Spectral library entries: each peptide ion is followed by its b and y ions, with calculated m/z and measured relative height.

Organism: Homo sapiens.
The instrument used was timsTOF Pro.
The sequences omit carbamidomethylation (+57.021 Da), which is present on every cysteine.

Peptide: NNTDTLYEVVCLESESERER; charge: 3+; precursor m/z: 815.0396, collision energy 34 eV
304.162 58 y2
445.168 76 b4
546.215 58 b5
647.788 69 y10²⁺
697.322 49 y11²⁺
746.857 41 y12²⁺
805.380 72 y6
811.378 72 y13²⁺
892.910 100 y14²⁺
949.452 50 y15²⁺
1057.489 21 y17²⁺
1108.013 36 y18²⁺

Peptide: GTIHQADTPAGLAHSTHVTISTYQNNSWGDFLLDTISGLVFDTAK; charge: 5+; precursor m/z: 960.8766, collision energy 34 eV
434.225 58 y4
581.293 40 y5
680.361 64 y6
824.390 62 b8
850.467 100 y8
897.948 23 b18²⁺
937.499 80 y9
1050.583 52 y10
1151.631 45 y11
1266.658 61 y12

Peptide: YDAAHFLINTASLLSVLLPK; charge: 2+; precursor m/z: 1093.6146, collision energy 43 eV
350.135 15 b3
656.434 100 y6
705.299 51 b6
931.467 41 b8
1141.719 21 y11

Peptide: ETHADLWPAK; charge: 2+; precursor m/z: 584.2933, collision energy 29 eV
315.203 61 y3
368.156 69 b3
439.194 40 b4
501.282 38 y4
554.221 35 b5
614.366 10 y5
667.305 100 b6
729.393 51 y6
800.430 38 y7
853.384 49 b7
937.489 18 y8
950.437 39 b8
1021.474 42 b9

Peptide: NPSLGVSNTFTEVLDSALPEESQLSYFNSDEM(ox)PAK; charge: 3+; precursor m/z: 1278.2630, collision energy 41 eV
315.203 100 y3
655.341 64 b7
706.308 42 y6
773.348 78 y13²⁺
793.340 61 y7
994.433 77 y17²⁺
1054.451 77 y9
1187.523 73 y21²⁺
1217.514 46 y10

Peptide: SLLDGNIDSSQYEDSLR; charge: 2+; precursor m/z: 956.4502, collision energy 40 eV
288.203 40 y2
375.235 60 y3
429.234 82 b4
490.262 75 y4
600.299 84 b6
619.305 100 y5
713.383 81 b7
782.368 88 y6
910.427 42 y7
915.442 52 b9
997.458 75 y8
1084.491 44 y9
1199.517 23 y10
1312.602 8 y11